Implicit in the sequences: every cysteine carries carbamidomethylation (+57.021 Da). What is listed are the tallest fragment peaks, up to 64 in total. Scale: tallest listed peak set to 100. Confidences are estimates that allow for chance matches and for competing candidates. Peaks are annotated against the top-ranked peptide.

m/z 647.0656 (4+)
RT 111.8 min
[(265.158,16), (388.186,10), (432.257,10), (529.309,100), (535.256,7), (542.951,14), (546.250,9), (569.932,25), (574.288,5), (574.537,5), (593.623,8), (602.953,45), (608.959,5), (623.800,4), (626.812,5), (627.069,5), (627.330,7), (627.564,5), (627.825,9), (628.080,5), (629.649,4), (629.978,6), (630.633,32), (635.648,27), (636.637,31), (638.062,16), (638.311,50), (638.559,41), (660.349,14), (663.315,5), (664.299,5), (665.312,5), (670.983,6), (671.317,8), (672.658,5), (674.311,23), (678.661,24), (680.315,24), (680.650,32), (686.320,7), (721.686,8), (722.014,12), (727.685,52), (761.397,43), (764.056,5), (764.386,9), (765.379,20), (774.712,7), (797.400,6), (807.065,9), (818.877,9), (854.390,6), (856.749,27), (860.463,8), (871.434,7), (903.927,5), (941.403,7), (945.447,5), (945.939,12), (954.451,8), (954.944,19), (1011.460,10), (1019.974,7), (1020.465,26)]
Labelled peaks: y5 (529.309); y19+++ (727.685); y7 (761.397); y17+++ (635.648); b17-NH3++ (1020.465); y18+++ (678.661); y20+++ (765.379); b16-NH3++ (954.944); y5++ (265.158); y15+++ (542.951); y6 (660.349); b3-NH3 (388.186); y4 (432.257); b13-H2O++ (818.877); y8 (860.463); b16-H2O++ (954.451); b7-H2O (941.403); b17-H2O++ (1019.974); b4-NH3 (535.256); y16++ (871.434); b17+++ (686.320); b14-H2O++ (854.390); b15-H2O++ (903.927); y20++++ (574.288); b15+++ (608.959); b5-NH3 (664.299); y20++++ M+1 (574.537); b5-H2O (663.315)
Suggested sequence: QYIFEYDSSDRLHAVTMPSVAR (0.99)
Mods: none
Share of listed intensity explained: 48%
Taxon: Mus musculus
Measured neutral mass: 2584.233 Da

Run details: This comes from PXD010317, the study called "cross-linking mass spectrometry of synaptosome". Species of origin: Mus musculus. Recorded for this sample: run type: fraction series; strain: C57BL/6; material: hippocampus; extract: synaptosome fraction; treatment: DSSO cross-linking; fraction: SCX fraction 17. Proteins were proteolysed with trypsin. Spectra from LTQ Orbitrap Elite, fragmentation method CID.